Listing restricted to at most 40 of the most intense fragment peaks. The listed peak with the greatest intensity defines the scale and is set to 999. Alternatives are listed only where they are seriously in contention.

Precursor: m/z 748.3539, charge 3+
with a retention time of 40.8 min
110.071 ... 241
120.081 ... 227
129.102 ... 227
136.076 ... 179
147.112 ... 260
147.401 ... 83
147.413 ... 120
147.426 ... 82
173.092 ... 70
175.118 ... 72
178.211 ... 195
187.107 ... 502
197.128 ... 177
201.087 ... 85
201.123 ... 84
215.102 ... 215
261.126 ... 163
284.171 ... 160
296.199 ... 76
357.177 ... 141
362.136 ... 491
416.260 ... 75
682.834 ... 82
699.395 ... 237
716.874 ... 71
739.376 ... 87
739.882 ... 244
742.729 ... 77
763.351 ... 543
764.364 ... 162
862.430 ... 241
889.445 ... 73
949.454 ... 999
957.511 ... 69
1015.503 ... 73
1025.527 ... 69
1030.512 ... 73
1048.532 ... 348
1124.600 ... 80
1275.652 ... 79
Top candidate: DVM[+15.9949]LENYSNLVSVGYC[+57.0215]VHK 99%
Mods: oxidation on M3 and carbamidomethylation on C16; Chemical formula: C97H151N25O32S2; Intensity explained: 67%; Backbone bonds with an ion: 9 of 18; Precursor neutral mass: 2242.040 Da; Order not shown by the fragments: D1-V2, L4-S8, N9-L10, G14-V17
Annotated peaks: 110.071 [imm H], 129.102 [y1-H2O], 136.076 [imm Y], 147.112 [y1], 187.107 [a2], 215.102 [b2], 261.126 [internal-M[+15.9949]L], 284.171 [y2], 357.177 [internal-LEN], 362.136 [b3], 763.351 [y6], 764.364 [y6 iso1], 862.430 [y7], 949.454 [y8], 1030.512 [y9-H2O], 1048.532 [y9], 1275.652 [y11]

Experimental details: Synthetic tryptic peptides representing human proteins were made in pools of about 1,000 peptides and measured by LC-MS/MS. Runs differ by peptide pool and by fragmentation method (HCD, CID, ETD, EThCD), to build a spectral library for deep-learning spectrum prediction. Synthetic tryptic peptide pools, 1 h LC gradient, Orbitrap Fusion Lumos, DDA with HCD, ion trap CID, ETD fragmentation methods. The sample: run type: standard; material: synthetic tryptic peptide pool. The data were collected using HCD fragmentation. The peptides are synthetic standards.